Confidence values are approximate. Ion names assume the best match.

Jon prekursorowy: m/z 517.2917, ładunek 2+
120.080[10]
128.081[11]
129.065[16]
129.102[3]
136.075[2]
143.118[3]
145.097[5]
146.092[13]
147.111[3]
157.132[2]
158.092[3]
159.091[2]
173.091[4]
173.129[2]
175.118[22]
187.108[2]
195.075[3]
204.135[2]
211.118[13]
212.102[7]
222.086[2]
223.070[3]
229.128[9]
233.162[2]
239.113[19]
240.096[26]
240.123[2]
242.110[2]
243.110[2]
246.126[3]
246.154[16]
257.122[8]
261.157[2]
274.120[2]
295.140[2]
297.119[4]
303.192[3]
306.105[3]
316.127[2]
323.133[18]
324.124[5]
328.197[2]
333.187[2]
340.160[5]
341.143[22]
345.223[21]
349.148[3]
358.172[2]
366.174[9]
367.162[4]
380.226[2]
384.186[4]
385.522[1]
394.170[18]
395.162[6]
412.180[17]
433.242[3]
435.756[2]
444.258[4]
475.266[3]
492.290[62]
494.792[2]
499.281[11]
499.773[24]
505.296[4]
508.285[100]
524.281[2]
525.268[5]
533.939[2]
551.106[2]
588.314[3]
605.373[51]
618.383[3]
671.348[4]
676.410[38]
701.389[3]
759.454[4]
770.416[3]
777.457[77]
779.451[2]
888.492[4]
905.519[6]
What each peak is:
120.080 imm. F
145.097 internal TA-CO
158.092 y1-NH3
173.091 internal TA
175.118 y1
229.128 a2
233.162 internal LF-CO
239.113 b2-H2O
240.096 b2-NH3
246.154 y2
257.122 b2
261.157 internal LF
303.192 y5²⁺
328.197 y3-NH3
340.160 b3-H2O
341.143 b3-NH3
345.223 y3
358.172 b3
380.226 y7-H2O²⁺
412.180 b4-NH3
433.242 internal TALF
444.258 y8-H2O²⁺
475.266 y4-NH3
492.290 y4
508.285 precursor-H2O²⁺
524.281 b5-H2O
525.268 b5-NH3
605.373 y5
671.348 b6-H2O
676.410 y6
759.454 y7-H2O
770.416 b7-H2O
777.457 y7
888.492 y8-NH3
905.519 y8
Putative peptide: QQTALFVAR
How sure: very strong, 99%
Modified residues: none | Calculated mass: 1032.5716 Da | Mass error: -2.7 ppm | Share of listed intensity explained: 70% | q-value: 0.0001 | Precursor neutral mass: 1032.569 Da | Residues whose order the peaks leave open: none

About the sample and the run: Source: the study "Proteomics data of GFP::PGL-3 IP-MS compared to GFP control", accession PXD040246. The biological source of the sample is Caenorhabditis elegans. The sample was digested using trypsin. Fragmentation was carried out by HCD, with Orbitrap Exploris 480 as the instrument.